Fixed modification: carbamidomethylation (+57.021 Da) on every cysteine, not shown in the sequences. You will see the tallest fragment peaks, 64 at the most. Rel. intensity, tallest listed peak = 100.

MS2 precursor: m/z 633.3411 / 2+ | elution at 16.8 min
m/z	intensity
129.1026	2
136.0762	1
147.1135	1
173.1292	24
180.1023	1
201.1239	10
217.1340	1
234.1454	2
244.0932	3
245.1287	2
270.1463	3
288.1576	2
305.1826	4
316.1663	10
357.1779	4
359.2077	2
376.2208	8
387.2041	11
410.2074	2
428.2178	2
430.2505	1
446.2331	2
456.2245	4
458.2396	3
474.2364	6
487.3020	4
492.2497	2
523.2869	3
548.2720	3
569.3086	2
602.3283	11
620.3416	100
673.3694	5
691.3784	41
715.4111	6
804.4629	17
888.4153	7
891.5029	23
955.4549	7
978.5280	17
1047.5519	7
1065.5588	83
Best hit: TVSSSLAPFAASK [99%]
Calculated monoisotopic mass: 1264.6663 Da | Error: +1.1 ppm | Intensity explained: 89% | Backbone bonds with an ion: 11 of 12 | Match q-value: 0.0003
Peak annotations: 147.1135 (y1); 234.1454 (y2); 305.1826 (y3); 376.2208 (y4); 523.2869 (y5); 620.3416 (y6); 691.3784 (y7); 804.4629 (y8); 891.5029 (y9); 978.5280 (y10); 1065.5588 (y11); 201.1239 (b2); 288.1576 (b3); 129.1026 (y1-H2O); 602.3283 (y6-H2O); 673.3694 (y7-H2O); 1047.5519 (y11-H2O); 270.1463 (b3-H2O); 357.1779 (b4-H2O); 173.1292 (a2); 217.1340 (int PF-CO); 245.1287 (int PF); 316.1663 (int APF); 387.2041 (int APFA); 474.2364 (int PFAAS)

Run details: Organisms in this study: Toxoplasma gondii RH and Toxoplasma gondii PRU. Anti-FLAG M2 affinity purification of HA-Flag-MORC from parasite extracts, FLAG peptide elution, optional Superose 6 size exclusion, gel bands excised, in-gel trypsin digestion, nanoLC C18 25-min gradient, Orbitrap Velos Pro (RH) or Q Exactive Plus (Pru) MS/MS. The proteins underwent trypsin digestion.